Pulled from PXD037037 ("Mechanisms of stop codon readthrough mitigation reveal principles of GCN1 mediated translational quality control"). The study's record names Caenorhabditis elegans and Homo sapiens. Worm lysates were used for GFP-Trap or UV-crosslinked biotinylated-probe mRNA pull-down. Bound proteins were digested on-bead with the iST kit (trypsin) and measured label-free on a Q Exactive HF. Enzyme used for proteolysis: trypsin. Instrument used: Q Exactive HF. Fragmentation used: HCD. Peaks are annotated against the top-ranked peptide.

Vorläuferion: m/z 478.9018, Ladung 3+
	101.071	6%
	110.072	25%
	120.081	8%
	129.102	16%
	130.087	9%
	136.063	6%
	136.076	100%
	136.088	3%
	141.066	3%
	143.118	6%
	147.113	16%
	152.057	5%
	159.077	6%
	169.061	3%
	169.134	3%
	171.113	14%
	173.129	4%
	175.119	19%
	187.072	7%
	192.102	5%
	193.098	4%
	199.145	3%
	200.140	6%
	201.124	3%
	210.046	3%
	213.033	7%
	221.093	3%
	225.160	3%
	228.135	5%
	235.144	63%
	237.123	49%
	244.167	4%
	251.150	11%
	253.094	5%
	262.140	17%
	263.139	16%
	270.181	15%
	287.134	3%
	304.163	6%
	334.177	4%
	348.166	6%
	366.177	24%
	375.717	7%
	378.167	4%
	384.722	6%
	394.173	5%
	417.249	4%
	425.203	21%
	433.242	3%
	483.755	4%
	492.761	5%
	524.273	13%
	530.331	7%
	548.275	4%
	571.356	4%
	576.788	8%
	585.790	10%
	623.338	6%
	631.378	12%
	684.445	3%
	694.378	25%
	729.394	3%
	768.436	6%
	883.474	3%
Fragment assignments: 175.119 [y1]; 304.163 [y2]; 417.249 [y3]; 530.331 [y4]; 631.378 [y5]; 768.436 [y6]; 384.722 [y6 2+]; 883.474 [y7]; 492.761 [y8 2+]; 585.790 [y10 2+]; 287.134 [y2-NH3]; 375.717 [y6-H2O 2+]; 483.755 [y8-H2O 2+]; 548.275 [y9-H2O 2+]; 576.788 [y10-H2O 2+]; 237.123 [a2]; 159.077 [int. GE-CO]; 169.061 [int. GE-H2O]; 187.072 [int. GE]; 193.098 [int. YG-CO]; 221.093 [int. YG]; 253.094 [int. DH]; 110.072 [imm. H]; 136.076 [imm. Y]
Peptide matches:
* TYGETDHTLLER (confidence 0.99)
PTMs: none
Error: +3.4 ppm
Cleavages seen: 9 of 11
Protein match: 4-hydroxyphenylpyruvate dioxygenase (hpd-1, Q22633)
Position in protein: 137-148
Residues the ladder does not order: T1-Y2, G3-E4